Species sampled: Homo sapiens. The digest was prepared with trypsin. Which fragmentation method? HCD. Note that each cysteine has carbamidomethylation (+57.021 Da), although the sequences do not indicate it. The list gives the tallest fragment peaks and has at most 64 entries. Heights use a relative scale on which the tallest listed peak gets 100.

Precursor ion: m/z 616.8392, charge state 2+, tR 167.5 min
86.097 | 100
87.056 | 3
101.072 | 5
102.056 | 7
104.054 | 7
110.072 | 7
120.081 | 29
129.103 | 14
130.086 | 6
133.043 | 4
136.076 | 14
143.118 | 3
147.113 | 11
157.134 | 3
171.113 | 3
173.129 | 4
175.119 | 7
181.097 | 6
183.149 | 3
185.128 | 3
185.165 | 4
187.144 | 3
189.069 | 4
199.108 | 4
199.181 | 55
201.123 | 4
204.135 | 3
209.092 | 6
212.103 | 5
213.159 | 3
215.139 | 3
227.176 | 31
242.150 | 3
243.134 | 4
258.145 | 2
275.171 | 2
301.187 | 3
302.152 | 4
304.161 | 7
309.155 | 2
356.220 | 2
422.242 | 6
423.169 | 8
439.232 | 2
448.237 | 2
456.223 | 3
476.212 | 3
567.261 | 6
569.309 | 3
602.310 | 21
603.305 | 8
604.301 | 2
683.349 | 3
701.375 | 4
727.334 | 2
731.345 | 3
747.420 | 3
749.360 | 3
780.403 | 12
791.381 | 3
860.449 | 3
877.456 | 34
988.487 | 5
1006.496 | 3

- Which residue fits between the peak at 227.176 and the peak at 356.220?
  The peaks are 129.044 apart, matching glutamate (E) with residue mass 129.043.

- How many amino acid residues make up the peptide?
  10 residues.

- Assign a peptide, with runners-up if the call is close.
  1) LLEPPNFFQK	99%

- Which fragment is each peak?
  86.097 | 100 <imm L/I>
87.056 | 3 <imm N>
101.072 | 5 <imm Q>
102.056 | 7 <imm E>
104.054 | 7 <?>
110.072 | 7 <?>
120.081 | 29 <imm F>
129.103 | 14 <y1-18>
130.086 | 6 <y1-17>
133.043 | 4 <?>
136.076 | 14 <?>
143.118 | 3 <?>
147.113 | 11 <y1>
157.134 | 3 <?>
171.113 | 3 <?>
173.129 | 4 <?>
175.119 | 7 <?>
181.097 | 6 <?>
183.149 | 3 <?>
185.128 | 3 <?>
185.165 | 4 <?>
187.144 | 3 <?>
189.069 | 4 <?>
199.108 | 4 <?>
199.181 | 55 <a2>
201.123 | 4 <?>
204.135 | 3 <?>
209.092 | 6 <?>
212.103 | 5 <internal PN>
213.159 | 3 <?>
215.139 | 3 <internal LE-28>
227.176 | 31 <b2>
242.150 | 3 <?>
243.134 | 4 <internal LE>
258.145 | 2 <y2-17>
275.171 | 2 <y2>
301.187 | 3 <?>
302.152 | 4 <?>
304.161 | 7 <?>
309.155 | 2 <internal PPN>
356.220 | 2 <b3>
422.242 | 6 <y3>
423.169 | 8 <?>
439.232 | 2 <y7^2>
448.237 | 2 <?>
456.223 | 3 <internal PPNF>
476.212 | 3 <?>
567.261 | 6 <?>
569.309 | 3 <y4>
602.310 | 21 <?>
603.305 | 8 <?>
604.301 | 2 <?>
683.349 | 3 <y5>
701.375 | 4 <?>
727.334 | 2 <?>
731.345 | 3 <?>
747.420 | 3 <?>
749.360 | 3 <?>
780.403 | 12 <y6>
791.381 | 3 <?>
860.449 | 3 <?>
877.456 | 34 <y7>
988.487 | 5 <y8-18>
1006.496 | 3 <y8>

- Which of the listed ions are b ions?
  b2 and b3.

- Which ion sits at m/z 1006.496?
  m/z: 1006.496 | Ion: y8 | Description: the last 8 residues (EPPNFFQK), charge 1+